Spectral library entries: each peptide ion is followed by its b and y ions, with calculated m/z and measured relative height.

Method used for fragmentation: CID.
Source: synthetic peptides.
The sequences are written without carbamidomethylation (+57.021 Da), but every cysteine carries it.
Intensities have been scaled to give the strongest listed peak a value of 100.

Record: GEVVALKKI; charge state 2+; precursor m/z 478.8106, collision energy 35
187.071, 13 b2+ / 251.192, 1 y4++ / 260.197, 25 y2+ / 286.140, 23 b3+
336.244, 3 y6++ / 349.216, 8 b7++ / 385.208, 8 b4+ / 385.779, 46 y7++
388.292, 9 y3+ / 413.263, 100 b8++ / 450.300, 9 y8++ / 456.245, 52 b5+
501.376, 12 y4+ / 569.329, 15 b6+ / 572.413, 33 y5+ / 671.481, 28 y6+
697.424, 44 b7+ / 770.550, 11 y7+ / 825.519, 45 b8+

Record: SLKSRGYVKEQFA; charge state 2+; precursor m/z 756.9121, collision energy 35
237.123, 3 y2+ / 315.190, 1 b6++ / 329.218, 1 b3+ / 361.198, 1 y6++
365.182, 3 y3+ / 416.250, 1 b4+ / 446.256, 1 b8++ / 471.240, 2 y8++
494.225, 2 y4+ / 510.303, 6 b9++ / 549.291, 1 y9++ / 572.352, 7 b5+
574.825, 7 b10++ / 592.807, 4 y10++ / 622.320, 22 y5+ / 629.373, 6 b6+
638.854, 51 b11++ / 656.854, 16 y11++ / 712.388, 100 b12++ / 713.396, 12 y12++
721.388, 21 y6+ / 792.436, 11 b7+ / 884.451, 1 y7+ / 891.505, 44 b8+
941.473, 4 y8+ / 1019.600, 36 b9+ / 1097.574, 2 y9+ / 1148.642, 24 b10+
1184.606, 7 y10+ / 1276.701, 1 b11+ / 1312.701, 2 y11+ / 1425.785, 1 y12+

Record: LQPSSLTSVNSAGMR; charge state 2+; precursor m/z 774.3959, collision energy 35
242.150, 3 b2+ / 306.159, 1 y2+ / 339.203, 1 b3+ / 363.181, 1 y3+
411.200, 1 y8++ / 426.235, 1 b4+ / 434.218, 1 y4+ / 513.267, 1 b5+
518.266, 1 y10++ / 521.250, 2 y5+ / 561.782, 1 y11++ / 605.298, 1 y12++
626.351, 3 b6+ / 635.293, 6 y6+ / 653.825, 100 y13++ / 717.854, 2 y14++
727.398, 2 b7+ / 734.361, 4 y7+ / 814.430, 1 b8+ / 821.393, 5 y8+
913.499, 2 b9+ / 922.441, 7 y9+ / 1027.542, 1 b10+ / 1035.525, 2 y10+
1114.574, 1 b11+ / 1122.557, 2 y11+ / 1185.611, 1 b12+ / 1209.589, 1 y12+
1242.632, 1 b13+ / 1306.642, 28 y13+ / 1373.673, 1 b14+

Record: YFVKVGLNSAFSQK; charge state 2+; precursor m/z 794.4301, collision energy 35
275.171, 2 y2+ / 311.139, 19 b2+ / 362.203, 6 y3+ / 391.196, 2 y7++
404.242, 1 b7++ / 410.207, 10 b3+ / 509.272, 6 y4+ / 538.302, 12 b4+
540.298, 1 b10++ / 580.309, 5 y5+ / 589.830, 33 y11++ / 637.371, 34 b5+
639.364, 26 y12++ / 667.341, 9 y6+ / 694.392, 8 b6+ / 712.898, 8 y13++
721.377, 3 b13++ / 781.384, 19 y7+ / 807.476, 4 b7+ / 894.468, 14 y8+
921.519, 4 b8+ / 951.489, 100 y9+ / 1008.551, 2 b9+ / 1050.558, 64 y10+
1079.588, 5 b10+ / 1178.653, 20 y11+ / 1226.657, 12 b11+ / 1277.721, 6 y12+
1313.689, 3 b12+ / 1424.790, 1 y13+ / 1441.747, 5 b13+

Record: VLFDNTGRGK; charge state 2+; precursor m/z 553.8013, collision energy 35
204.134, 2 y2+ / 213.160, 15 b2+ / 316.677, 9 y6++ / 360.228, 5 b3+
360.235, 5 y3+ / 374.191, 3 y7++ / 417.257, 12 y4+ / 447.725, 100 y8++
452.238, 2 b8++ / 475.255, 13 b4+ / 480.749, 2 b9++ / 504.267, 46 y9++
518.305, 15 y5+ / 589.298, 2 b5+ / 632.347, 32 y6+ / 690.346, 2 b6+
747.367, 23 b7+ / 747.374, 23 y7+ / 894.443, 48 y8+ / 903.468, 5 b8+
960.490, 4 b9+ / 1007.527, 1 y9+

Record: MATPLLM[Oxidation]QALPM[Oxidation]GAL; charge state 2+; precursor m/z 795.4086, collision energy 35
260.160, 1 y3+ / 304.133, 4 b3+ / 401.185, 1 b4+ / 407.196, 1 y4+
504.249, 100 y5+ / 514.269, 4 b5+ / 617.333, 17 y6+ / 627.353, 10 b6+
688.370, 4 y7+ / 774.389, 15 b7+ / 816.428, 13 y8+ / 902.447, 4 b8+
963.464, 17 y9+ / 973.485, 18 b9+ / 1076.548, 9 y10+ / 1086.569, 98 b10+
1183.621, 1 b11+ / 1189.632, 1 y11+ / 1286.685, 11 y12+ / 1330.657, 2 b12+
1387.678, 1 b13+ / 1387.732, 1 y13+ / 1458.715, 1 b14+ / 1458.770, 1 y14+

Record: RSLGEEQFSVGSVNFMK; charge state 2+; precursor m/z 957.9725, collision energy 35
278.153, 2 y2+ / 357.224, 9 b3+ / 414.246, 12 b4+ / 425.222, 26 y3+
441.231, 4 y8++ / 474.233, 10 b8++ / 539.265, 23 y4+ / 543.289, 29 b5+
558.281, 12 y10++ / 567.283, 7 b10++ / 595.794, 15 b11++ / 622.311, 10 y11++
638.333, 15 y5+ / 639.310, 8 b12++ / 672.331, 27 b6+ / 686.832, 11 y12++
725.365, 22 y6+ / 745.865, 10 b14++ / 751.353, 7 y13++ / 782.387, 83 y7+
800.390, 32 b7+ / 819.400, 92 b15++ / 836.406, 49 y15++ / 879.922, 3 y16++
881.455, 23 y8+ / 884.920, 12 b16++ / 947.458, 48 b8+ / 968.487, 25 y9+
1034.490, 28 b9+ / 1115.555, 19 y10+ / 1133.559, 100 b10+ / 1190.580, 25 b11+
1243.614, 24 y11+ / 1277.612, 27 b12+ / 1372.657, 16 y12+ / 1376.680, 60 b13+
1490.723, 37 b14+ / 1501.699, 2 y13+ / 1558.721, 3 y14+ / 1637.792, 36 b15+
1671.805, 2 y15+ / 1758.837, 4 y16+ / 1768.832, 78 b16+

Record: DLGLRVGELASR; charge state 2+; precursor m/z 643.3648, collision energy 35
229.118, 1 b2+ / 262.151, 1 y2+ / 286.140, 2 b3+ / 333.188, 1 y3+
356.211, 1 b7++ / 366.206, 1 y7++ / 399.224, 1 b4+ / 444.257, 1 y8++
446.272, 10 y4+ / 477.274, 1 b9++ / 500.799, 1 y9++ / 512.793, 2 b10++
529.309, 3 y10++ / 555.325, 2 b5+ / 556.309, 1 b11++ / 575.315, 1 y5+
585.851, 100 y11++ / 632.336, 5 y6+ / 654.393, 1 b6+ / 711.415, 1 b7+
731.405, 7 y7+ / 840.457, 8 b8+ / 953.541, 2 b9+ / 1000.590, 1 y9+
1024.579, 3 b10+ / 1057.611, 1 y10+ / 1111.611, 3 b11+

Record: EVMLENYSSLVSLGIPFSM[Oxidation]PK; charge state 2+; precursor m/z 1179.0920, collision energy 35
391.201, 1 y3+ / 473.243, 4 b4+ / 478.233, 5 y4+ / 596.326, 15 y11++
602.285, 2 b5+ / 625.301, 2 y5+ / 696.384, 3 y13++ / 716.328, 1 b6+
722.354, 100 y6+ / 821.431, 3 y15++ / 835.438, 17 y7+ / 878.453, 3 y16++
879.392, 4 b7+ / 892.460, 70 y8+ / 942.974, 5 y17++ / 966.424, 6 b8+
999.516, 3 y18++ / 1005.544, 20 y9+ / 1053.456, 4 b9+ / 1092.576, 68 y10+
1114.571, 26 y20++ / 1166.540, 7 b10+ / 1191.644, 14 y11+ / 1265.608, 31 b11+
1304.728, 6 y12+ / 1352.640, 10 b12+ / 1391.760, 14 y13+ / 1465.724, 22 b13+
1478.792, 14 y14+ / 1522.746, 12 b14+ / 1635.830, 43 b15+ / 1641.856, 4 y15+
1732.883, 1 b16+ / 1755.899, 5 y16+ / 1879.951, 4 b17+ / 1884.941, 4 y17+
1966.983, 2 b18+

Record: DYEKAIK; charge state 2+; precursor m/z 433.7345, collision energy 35
147.113, 14 y1+ / 230.168, 1 y4++ / 260.197, 7 y2+ / 268.621, 1 b4++
279.098, 14 b2+ / 304.140, 4 b5++ / 331.234, 10 y3+ / 360.682, 3 b6++
376.221, 100 y6++ / 408.140, 8 b3+ / 459.329, 22 y4+ / 536.235, 10 b4+
588.372, 64 y5+ / 607.272, 11 b5+ / 720.356, 30 b6+ / 751.435, 1 y6+

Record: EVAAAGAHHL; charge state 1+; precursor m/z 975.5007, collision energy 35
406.220, 16 y3+ / 477.257, 3 y4+ / 499.251, 5 b6+ / 534.278, 22 y5+
570.288, 6 b7+ / 605.315, 12 y6+ / 676.353, 11 y7+ / 707.347, 73 b8+
747.390, 22 y8+ / 844.406, 100 b9+ / 846.458, 6 y9+

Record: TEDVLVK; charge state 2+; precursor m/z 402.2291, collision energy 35
147.113, 4 y1+ / 231.098, 32 b2+ / 246.181, 4 y2+ / 346.124, 4 b3+
351.705, 1 y6++ / 359.265, 4 y3+ / 445.193, 2 b4+ / 458.334, 6 y4+
558.277, 3 b5+ / 573.361, 100 y5+ / 657.345, 4 b6+ / 702.403, 11 y6+